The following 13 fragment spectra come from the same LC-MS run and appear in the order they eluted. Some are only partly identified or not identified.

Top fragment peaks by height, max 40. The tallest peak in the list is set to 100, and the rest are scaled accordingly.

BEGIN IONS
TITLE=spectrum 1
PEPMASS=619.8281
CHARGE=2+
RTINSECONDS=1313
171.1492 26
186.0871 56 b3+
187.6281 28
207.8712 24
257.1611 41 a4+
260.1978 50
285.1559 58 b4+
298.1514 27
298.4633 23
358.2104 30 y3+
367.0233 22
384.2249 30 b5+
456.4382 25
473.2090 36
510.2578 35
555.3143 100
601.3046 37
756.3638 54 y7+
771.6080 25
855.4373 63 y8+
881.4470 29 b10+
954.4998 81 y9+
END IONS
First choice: GGAVVVSSHSPNK, 0.90
PTMs: none
Precursor error: +0.1 ppm
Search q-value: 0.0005

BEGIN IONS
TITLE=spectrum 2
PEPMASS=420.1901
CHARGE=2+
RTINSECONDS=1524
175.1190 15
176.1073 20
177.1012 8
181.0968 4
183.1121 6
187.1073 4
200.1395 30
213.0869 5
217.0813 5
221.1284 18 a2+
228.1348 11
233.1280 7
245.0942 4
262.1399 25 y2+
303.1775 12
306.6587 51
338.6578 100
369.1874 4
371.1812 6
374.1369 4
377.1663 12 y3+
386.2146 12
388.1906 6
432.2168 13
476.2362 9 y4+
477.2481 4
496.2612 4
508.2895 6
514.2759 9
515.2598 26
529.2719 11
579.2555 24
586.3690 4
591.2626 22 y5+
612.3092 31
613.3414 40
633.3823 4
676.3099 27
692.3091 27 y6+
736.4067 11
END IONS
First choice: FTDVDDK, 0.90
PTMs: none
Precursor error: -6.2 ppm
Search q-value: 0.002

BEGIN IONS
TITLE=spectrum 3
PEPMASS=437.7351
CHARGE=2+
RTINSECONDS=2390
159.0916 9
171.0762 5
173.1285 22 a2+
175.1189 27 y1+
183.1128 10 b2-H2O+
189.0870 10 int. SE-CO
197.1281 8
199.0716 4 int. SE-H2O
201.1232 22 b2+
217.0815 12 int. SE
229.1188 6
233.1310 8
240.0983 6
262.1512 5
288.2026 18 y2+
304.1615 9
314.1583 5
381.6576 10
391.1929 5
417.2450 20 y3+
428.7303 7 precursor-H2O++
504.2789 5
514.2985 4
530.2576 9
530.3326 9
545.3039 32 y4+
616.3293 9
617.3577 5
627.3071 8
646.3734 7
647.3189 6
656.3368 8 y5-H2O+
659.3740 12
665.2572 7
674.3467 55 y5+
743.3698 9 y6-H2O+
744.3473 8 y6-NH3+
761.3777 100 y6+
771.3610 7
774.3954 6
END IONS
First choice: LSEQELR, 0.99
PTMs: none
Precursor error: +0.1 ppm
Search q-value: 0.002

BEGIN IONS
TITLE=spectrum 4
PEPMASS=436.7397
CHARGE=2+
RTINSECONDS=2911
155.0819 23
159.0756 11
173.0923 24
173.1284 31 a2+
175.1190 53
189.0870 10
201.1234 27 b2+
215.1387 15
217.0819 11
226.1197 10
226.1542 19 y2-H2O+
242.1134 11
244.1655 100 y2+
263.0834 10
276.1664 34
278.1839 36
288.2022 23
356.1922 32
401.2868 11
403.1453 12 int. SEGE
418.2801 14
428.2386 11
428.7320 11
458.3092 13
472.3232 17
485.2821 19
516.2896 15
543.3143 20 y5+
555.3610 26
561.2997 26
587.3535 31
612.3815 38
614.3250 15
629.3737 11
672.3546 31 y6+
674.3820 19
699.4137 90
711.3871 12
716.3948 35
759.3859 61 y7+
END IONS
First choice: LSEGEIPK, 0.98
PTMs: none
Precursor error: -0.3 ppm
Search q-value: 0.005

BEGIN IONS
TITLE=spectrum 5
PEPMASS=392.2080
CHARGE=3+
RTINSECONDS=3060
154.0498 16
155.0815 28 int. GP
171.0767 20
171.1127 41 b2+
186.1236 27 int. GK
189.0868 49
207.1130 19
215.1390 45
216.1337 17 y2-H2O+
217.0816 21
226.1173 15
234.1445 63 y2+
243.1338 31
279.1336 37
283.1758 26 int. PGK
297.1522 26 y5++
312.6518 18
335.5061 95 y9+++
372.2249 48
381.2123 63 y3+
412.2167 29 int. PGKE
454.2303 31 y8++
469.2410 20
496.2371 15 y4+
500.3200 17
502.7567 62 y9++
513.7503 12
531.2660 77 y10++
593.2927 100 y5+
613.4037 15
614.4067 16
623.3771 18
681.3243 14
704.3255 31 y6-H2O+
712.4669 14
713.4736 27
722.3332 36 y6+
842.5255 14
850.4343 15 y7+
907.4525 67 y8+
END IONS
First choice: LGPGKEPDFSK, 0.99
PTMs: none
Precursor error: -0.7 ppm
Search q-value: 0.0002

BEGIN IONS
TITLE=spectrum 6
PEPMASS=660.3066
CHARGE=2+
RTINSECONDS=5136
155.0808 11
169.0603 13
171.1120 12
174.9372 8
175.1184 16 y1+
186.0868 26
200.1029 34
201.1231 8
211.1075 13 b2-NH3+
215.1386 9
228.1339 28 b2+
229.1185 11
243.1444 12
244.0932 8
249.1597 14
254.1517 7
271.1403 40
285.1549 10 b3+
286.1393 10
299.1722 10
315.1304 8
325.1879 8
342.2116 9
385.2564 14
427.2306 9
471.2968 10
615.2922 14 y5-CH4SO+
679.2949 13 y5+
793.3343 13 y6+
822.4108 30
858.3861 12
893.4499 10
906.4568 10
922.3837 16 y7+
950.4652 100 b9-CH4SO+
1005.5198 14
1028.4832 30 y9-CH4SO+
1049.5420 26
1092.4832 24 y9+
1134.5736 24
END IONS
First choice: VQGLENPM[Oxidation]EMR, 0.50 or VQGLENPMEM[Oxidation]R, 0.45
The fragments leave the site open.

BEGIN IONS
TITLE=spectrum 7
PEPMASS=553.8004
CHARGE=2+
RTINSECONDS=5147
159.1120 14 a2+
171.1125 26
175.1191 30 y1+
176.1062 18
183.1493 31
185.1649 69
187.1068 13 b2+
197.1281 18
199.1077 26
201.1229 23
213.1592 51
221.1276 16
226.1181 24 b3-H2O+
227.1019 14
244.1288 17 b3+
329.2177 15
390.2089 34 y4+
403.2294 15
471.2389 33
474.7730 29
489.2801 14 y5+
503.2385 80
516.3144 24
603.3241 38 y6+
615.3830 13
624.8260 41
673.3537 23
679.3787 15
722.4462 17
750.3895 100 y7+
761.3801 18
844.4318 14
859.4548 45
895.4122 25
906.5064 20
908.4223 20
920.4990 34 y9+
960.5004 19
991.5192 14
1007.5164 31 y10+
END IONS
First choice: VSGIFNVGTGR, 0.99
PTMs: none
Precursor error: -1.6 ppm
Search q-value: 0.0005

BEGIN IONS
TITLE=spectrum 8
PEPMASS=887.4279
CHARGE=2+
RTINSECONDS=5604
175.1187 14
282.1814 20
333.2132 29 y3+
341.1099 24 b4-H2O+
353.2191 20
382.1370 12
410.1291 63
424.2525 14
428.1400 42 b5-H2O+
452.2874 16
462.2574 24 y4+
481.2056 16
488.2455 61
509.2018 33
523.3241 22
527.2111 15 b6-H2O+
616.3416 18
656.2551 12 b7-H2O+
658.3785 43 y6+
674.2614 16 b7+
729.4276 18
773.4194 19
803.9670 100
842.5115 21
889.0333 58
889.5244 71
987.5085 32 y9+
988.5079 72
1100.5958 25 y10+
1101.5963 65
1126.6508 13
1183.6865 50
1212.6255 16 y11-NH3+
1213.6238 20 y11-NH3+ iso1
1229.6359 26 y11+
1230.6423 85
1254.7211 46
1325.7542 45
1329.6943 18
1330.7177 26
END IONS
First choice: EN[Deamidated]GGSVELTNNPVESVK, 0.85 or anything else, 0.15
PTMs: deamidation on N2
Precursor error: -0.9 ppm
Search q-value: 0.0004

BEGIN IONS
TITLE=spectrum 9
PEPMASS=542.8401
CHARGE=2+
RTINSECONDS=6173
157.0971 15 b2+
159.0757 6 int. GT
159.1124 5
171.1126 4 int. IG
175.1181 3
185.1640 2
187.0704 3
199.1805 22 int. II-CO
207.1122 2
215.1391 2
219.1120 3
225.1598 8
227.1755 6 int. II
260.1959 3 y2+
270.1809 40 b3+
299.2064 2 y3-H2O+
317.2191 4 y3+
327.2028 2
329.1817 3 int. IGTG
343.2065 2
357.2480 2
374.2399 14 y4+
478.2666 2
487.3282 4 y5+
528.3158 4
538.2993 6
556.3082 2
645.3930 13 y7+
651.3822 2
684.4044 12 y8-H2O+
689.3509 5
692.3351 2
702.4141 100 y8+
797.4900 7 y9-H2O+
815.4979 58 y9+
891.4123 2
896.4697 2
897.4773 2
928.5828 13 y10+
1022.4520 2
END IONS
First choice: GVIIGTGIGGLK, 0.99
PTMs: none
Precursor error: +0.4 ppm
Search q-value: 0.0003

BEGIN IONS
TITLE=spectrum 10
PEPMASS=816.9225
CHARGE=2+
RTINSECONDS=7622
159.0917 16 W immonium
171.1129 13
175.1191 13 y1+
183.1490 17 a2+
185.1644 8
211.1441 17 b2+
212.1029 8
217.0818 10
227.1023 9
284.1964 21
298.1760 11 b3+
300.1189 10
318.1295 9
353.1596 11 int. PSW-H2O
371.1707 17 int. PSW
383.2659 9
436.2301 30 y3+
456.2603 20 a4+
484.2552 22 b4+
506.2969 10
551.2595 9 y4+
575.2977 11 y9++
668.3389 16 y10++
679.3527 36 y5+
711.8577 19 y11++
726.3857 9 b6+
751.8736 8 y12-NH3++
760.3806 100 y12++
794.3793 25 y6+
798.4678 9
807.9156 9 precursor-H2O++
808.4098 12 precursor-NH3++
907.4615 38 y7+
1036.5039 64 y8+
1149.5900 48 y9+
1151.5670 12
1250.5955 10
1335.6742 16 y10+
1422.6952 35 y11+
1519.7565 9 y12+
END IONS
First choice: IPSWLELDKDNFR, 0.99
PTMs: none
Precursor error: -0.2 ppm
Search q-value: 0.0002

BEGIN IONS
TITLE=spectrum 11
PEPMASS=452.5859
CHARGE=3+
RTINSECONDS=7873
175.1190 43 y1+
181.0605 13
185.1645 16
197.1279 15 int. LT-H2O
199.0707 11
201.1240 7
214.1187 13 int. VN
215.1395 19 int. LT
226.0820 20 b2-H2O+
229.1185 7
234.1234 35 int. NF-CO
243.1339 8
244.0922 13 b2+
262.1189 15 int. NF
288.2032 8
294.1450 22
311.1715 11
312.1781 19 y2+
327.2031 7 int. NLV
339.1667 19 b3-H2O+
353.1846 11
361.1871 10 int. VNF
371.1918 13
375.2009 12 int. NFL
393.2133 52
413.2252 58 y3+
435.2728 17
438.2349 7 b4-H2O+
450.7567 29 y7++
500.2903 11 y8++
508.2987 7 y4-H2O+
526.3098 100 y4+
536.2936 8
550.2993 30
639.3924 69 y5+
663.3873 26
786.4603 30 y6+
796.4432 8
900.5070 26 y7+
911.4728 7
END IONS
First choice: ENLVNFLLTHR, 0.99
PTMs: none
Precursor error: +0.1 ppm
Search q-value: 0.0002

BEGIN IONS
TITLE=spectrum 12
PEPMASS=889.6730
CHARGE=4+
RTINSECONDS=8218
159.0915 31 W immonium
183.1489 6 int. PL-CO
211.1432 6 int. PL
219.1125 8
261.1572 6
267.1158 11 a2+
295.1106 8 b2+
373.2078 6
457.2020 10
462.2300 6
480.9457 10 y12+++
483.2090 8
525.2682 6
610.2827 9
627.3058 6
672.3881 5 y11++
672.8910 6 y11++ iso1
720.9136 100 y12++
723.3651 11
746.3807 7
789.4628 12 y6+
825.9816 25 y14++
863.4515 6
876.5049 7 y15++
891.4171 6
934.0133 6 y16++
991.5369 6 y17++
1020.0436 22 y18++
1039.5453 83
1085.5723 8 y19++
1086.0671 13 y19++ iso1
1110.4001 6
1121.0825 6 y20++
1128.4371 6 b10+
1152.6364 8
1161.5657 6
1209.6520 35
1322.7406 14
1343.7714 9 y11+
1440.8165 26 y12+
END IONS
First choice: YMAETGNEMTWAMGDDTPLPPLSEKPQLLYR with an M+1 precursor, 0.90
PTMs: none
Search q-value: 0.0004

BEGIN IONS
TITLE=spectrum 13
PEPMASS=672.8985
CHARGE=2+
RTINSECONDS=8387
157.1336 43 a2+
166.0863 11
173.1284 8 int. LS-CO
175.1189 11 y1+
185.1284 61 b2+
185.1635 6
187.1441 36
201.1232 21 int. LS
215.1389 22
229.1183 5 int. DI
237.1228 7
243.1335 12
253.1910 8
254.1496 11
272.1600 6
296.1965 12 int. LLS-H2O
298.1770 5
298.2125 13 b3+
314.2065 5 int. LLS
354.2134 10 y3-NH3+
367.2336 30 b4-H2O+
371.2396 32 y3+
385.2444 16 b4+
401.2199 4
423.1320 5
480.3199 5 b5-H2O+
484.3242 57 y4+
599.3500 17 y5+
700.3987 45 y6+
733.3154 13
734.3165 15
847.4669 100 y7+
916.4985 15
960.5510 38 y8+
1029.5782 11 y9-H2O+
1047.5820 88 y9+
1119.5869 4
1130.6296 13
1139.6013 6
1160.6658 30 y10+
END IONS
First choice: ALLSLFTDIPVR, 0.99
PTMs: none
Precursor error: +0.9 ppm
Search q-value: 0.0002

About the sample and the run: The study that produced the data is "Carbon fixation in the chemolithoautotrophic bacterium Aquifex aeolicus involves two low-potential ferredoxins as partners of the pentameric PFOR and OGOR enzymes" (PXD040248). Material from Aquifex aeolicus was analysed. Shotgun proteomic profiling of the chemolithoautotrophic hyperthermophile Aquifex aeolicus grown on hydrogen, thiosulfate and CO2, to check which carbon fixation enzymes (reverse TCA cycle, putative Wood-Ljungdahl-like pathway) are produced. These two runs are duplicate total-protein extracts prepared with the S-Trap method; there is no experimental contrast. Sample conditions: strain: VF5; material: cells; medium: SME mineral medium with thiosulfate under H2/CO2; time: late exponential phase; extract: total protein extract (5% SDS), S-Trap digestion. Protease for the digest: trypsin. Peptides were fragmented with HCD and the spectra were recorded on Q Exactive.